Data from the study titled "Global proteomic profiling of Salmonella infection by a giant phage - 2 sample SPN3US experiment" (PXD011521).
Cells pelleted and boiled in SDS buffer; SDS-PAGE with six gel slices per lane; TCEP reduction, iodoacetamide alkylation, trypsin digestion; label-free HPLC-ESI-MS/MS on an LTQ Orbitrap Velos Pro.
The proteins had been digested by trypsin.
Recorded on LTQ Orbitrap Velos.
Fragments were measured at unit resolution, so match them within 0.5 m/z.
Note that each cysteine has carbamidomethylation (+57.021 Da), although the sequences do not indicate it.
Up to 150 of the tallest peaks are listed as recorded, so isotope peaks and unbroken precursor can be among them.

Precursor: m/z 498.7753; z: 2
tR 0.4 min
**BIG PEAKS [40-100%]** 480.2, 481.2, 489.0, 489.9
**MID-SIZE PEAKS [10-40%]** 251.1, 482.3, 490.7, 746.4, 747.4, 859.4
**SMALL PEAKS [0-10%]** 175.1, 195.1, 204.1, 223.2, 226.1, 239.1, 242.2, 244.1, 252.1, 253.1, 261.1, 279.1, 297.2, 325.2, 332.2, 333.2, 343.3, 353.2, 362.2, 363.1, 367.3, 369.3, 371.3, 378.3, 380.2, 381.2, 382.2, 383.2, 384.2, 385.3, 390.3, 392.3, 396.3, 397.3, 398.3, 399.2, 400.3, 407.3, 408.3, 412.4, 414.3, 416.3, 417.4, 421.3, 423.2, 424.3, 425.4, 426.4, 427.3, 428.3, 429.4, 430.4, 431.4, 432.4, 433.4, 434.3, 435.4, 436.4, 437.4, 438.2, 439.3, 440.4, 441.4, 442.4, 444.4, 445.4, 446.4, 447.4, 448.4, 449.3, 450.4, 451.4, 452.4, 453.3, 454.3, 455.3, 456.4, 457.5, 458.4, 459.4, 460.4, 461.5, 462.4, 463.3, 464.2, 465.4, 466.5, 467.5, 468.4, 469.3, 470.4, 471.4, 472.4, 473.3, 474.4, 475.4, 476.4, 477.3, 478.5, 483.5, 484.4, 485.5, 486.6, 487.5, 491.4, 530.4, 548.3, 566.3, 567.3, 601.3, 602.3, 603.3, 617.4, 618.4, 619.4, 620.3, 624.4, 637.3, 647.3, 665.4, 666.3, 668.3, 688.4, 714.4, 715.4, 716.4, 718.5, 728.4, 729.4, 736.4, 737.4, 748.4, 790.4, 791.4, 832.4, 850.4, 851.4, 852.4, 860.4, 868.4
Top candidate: HLESVVANK
Estimated probability: 99%
Runners-up: none found
Molecular formula: C43H73N13O14
Theoretical neutral mass: 995.5400 Da
Backbone bonds with an ion: 7 of 8
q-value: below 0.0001
Precursor neutral mass: 995.536 Da
Order not shown by the fragments: S4-V5
Ions assigned:
a2	223.2
b2	251.1
y2	261.1
y3	332.2
b3-H2O	362.2
b3	380.2
b5-H2O	548.3
b5	566.3
b5 iso1	567.3
y6	617.4
y6 iso1	618.4
b6	665.4
y7-H2O	728.4
b7	736.4
b7 iso1	737.4
y7	746.4
y7 iso1	747.4
b8	850.4
y8	859.4
y8 iso1	860.4